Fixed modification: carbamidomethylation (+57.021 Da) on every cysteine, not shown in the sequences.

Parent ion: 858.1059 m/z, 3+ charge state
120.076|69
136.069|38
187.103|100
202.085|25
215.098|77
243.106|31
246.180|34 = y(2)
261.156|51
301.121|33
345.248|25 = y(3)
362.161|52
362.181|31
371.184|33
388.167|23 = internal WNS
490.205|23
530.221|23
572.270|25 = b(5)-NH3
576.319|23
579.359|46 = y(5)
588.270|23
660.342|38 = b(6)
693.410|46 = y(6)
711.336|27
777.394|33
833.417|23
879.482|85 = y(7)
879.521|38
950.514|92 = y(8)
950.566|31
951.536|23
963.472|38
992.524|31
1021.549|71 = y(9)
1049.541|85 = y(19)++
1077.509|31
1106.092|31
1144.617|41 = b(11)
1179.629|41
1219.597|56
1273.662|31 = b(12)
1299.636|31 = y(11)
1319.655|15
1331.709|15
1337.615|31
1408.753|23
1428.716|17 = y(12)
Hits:
#1 DVFINAGIKGEEYDAAWNSFVVK - probable
Precursor error: +12.2 ppm
Matched intensity: 38%
Bond coverage: 11 of 22
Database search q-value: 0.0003
Protein: Thiol:disulfide interchange protein DsbA (dsbA, P0AEG5)
Protein positions: 129-151
Order not shown by the fragments: D1-I4, N5-A6, G7-E11, Y13-D14, S19-F20, V22-K23

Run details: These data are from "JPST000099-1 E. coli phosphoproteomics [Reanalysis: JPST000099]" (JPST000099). Species sampled: Escherichia coli. Conditions of this sample: extract: phosphopeptide enrichment. Proteolytic enzyme: trypsin. Acquisition instrument: TripleTOF 5600.